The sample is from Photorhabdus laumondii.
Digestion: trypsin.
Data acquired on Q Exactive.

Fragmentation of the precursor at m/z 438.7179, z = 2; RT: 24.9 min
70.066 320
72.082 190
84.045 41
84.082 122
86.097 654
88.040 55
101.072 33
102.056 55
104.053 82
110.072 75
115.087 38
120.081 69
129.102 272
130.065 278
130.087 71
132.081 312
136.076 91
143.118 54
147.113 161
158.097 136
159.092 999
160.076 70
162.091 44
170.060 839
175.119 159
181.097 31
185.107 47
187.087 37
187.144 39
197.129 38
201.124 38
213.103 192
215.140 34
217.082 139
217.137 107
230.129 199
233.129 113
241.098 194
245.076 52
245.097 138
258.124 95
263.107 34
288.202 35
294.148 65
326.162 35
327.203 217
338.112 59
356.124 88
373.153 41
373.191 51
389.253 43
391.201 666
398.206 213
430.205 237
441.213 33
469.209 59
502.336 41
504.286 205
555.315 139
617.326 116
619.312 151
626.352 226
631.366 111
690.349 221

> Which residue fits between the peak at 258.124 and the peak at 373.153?
gap=115.029; residue=aspartate (D); residue mass=115.027

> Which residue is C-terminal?
K = lysine.

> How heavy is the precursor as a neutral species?
The neutral mass is 875.421 Da, from (m/z − 1.00728) × 2.

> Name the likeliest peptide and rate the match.
WADLPM(ox)K
Conf.: 99%

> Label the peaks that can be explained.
{"70.07": "Imm-P", "84.08": "Imm-K-NH3", "86.10": "Imm-L/I", "88.04": "Imm-D", "104.05": "Imm-M", "129.10": "y1-H2O", "130.09": "y1-NH3", "147.11": "y1", "159.09": "Imm-W", "230.13": "a2", "245.10": "int PM(ox)", "258.12": "b2", "294.15": "y2", "327.20": "y3-CH4SO", "373.15": "b3", "373.19": "y3-H2O", "391.20": "y3", "430.21": "prec-NH3++", "504.29": "y4", "555.32": "y5-CH4SO", "619.31": "y5", "626.35": "y6-CH4SO", "690.35": "y6"}

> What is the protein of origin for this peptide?
5-carboxymethyl-2-hydroxymuconate semialdehyde dehydrogenase (hpaE, A0A6L9JJ76), residues 55 to 61.

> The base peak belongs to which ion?
The identity of the m/z 159.092 peak is Imm-W: the immonium ion of tryptophan.

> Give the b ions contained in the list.
b2 and b3.